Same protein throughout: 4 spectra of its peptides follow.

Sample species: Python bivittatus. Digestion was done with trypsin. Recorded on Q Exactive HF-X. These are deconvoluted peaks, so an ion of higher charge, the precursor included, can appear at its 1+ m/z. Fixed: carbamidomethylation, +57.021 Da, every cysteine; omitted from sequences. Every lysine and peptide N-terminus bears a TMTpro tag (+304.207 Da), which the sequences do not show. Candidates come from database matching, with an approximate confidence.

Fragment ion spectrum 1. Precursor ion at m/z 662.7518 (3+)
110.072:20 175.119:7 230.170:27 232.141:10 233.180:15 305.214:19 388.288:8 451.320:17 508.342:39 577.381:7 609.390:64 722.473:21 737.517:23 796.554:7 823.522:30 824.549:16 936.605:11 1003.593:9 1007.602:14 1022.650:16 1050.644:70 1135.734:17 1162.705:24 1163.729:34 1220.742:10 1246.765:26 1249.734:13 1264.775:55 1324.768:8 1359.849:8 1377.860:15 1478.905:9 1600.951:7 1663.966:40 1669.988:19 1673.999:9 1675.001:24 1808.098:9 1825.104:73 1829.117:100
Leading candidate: KSPEITITGK [0.99]
Explained peaks: {"305.214": "tag ion", "451.320": "y1", "508.342": "y2", "609.390": "y3", "722.473": "y4", "737.517": "b1", "796.554": "a2", "823.522": "y5", "824.549": "b2", "936.605": "y6", "1022.650": "a4", "1050.644": "b4", "1135.734": "a5", "1162.705": "y8", "1163.729": "b5", "1246.765": "b6-18", "1249.734": "y9", "1264.775": "b6", "1359.849": "b7-18", "1377.860": "b7", "1478.905": "b8"}

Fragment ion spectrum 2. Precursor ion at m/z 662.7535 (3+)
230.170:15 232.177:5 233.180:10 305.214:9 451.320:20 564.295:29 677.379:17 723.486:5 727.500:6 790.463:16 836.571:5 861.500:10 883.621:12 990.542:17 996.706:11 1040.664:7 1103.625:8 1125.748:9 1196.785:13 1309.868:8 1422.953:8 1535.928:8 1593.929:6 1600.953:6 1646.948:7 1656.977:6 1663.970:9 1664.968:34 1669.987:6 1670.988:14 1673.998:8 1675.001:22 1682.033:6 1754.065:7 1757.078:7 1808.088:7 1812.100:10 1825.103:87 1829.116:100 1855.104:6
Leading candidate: GSDILAEIKK [0.99]
Explained peaks: {"305.214": "tag ion", "451.320": "y1", "564.295": "b3", "677.379": "b4", "790.463": "b5", "861.500": "b6", "883.621": "y2", "990.542": "b7", "996.706": "y3", "1103.625": "b8", "1125.748": "y4", "1196.785": "y5", "1309.868": "y6", "1422.953": "y7", "1535.928": "b9"}

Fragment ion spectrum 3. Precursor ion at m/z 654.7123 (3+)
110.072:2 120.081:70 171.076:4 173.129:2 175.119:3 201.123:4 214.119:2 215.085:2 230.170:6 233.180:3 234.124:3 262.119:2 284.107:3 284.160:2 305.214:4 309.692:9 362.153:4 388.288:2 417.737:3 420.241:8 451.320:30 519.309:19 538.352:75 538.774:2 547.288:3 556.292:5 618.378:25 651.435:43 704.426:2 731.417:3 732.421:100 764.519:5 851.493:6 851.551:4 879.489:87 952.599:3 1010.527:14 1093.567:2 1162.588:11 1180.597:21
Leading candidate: DVVNFMTSLISK [0.99]
Explained peaks: {"120.081": "immonium F", "173.129": "internal-SL-28", "201.123": "internal-SL", "214.119": "internal-VN", "234.124": "internal-NF-28", "262.119": "internal-NF", "305.214": "tag ion", "420.241": "b1", "451.320": "y1", "519.309": "b2", "538.352": "y2", "618.378": "b3", "651.435": "y3", "704.426": "a4", "732.421": "b4", "764.519": "y4", "851.493": "a5", "851.551": "y5", "879.489": "b5", "952.599": "y6", "1010.527": "b6", "1093.567": "b7-18", "1180.597": "b8-18"}

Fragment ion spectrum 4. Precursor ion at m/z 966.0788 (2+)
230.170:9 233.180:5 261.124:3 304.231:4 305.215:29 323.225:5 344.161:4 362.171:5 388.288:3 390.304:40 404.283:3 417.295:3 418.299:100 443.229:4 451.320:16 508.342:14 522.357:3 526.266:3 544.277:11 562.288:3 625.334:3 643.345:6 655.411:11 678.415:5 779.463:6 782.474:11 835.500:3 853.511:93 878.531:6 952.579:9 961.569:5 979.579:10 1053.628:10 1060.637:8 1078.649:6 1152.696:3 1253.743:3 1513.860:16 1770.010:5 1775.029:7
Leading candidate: IPYTVTVPTFGK [0.99]
Explained peaks: {"261.124": "internal-PY", "305.215": "tag ion", "344.161": "internal-PYT-18", "362.171": "internal-PYT", "390.304": "a1", "418.299": "b1", "451.320": "y1", "508.342": "y2", "562.288": "internal-PYTVT", "655.411": "y3", "678.415": "b3", "779.463": "b4", "835.500": "y5-18", "853.511": "y5", "878.531": "b5", "952.579": "y6", "961.569": "b6-18", "979.579": "b6", "1053.628": "y7", "1060.637": "b7-18", "1078.649": "b7", "1152.696": "y8", "1253.743": "y9", "1513.860": "y11"}

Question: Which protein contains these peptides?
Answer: Apolipoprotein B-100 (APOB, A0A9F3QUS3).